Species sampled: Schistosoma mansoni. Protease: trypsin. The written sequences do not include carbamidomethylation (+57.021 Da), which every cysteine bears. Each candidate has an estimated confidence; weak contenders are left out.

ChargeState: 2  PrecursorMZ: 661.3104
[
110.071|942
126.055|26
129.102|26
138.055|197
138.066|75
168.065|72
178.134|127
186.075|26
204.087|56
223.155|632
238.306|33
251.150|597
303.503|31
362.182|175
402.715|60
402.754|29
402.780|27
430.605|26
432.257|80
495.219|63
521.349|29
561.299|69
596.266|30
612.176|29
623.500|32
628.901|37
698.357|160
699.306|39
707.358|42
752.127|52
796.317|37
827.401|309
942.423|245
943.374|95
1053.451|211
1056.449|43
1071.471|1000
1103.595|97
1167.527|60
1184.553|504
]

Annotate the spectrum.
imm(H) at 110.071; y1-H2O at 129.102; a2 at 223.155; b2 at 251.150; b3-H2O at 362.182; y3 at 432.257; b4 at 495.219; y4 at 561.299; y5 at 698.357; y6 at 827.401; y7 at 942.423; y8-H2O at 1053.451; y8 at 1071.471; y9-NH3 at 1167.527; y9 at 1184.553

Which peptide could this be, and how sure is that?
HLEDEHEREK, probability 0.99

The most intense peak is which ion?
m/z 1071.471 is due to y8, that is, the last 8 residues (EDEHEREK), charge 1+.